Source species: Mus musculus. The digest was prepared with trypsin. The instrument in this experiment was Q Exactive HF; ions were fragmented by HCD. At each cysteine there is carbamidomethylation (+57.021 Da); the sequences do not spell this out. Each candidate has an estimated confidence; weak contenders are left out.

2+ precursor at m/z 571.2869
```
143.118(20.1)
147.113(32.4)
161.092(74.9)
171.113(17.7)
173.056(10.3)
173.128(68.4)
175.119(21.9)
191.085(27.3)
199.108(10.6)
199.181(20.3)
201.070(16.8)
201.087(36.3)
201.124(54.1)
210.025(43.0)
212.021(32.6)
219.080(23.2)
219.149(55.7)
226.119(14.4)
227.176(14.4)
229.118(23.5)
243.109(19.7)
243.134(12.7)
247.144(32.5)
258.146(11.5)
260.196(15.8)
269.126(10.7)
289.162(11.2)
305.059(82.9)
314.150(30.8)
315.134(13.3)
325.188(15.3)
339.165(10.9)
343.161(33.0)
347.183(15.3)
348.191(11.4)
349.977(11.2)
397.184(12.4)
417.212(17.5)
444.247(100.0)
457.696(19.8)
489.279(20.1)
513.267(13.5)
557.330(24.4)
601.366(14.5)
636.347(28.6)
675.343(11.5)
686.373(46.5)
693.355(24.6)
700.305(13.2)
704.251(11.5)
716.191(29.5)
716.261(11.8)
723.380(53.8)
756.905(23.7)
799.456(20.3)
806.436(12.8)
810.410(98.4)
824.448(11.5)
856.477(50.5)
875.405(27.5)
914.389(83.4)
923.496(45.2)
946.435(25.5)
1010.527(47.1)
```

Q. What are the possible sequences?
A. MSLSSFTVNR (prob. 99%)

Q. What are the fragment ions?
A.
y1	175.119
a2	191.085
b2-H2O	201.070
b2	219.080
y2	289.162
b3-H2O	314.150
internal-FTV	348.191
y4	489.279
y5	636.347
y6	723.380
y7	810.410
y8	923.496
y9	1010.527

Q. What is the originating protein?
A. Alpha-2-antiplasmin (Serpinf2, Q61247), residues 404 to 413.

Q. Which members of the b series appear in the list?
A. b2.

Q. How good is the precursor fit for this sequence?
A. With a calculated m/z of 571.2871, the error comes to -0.4 ppm.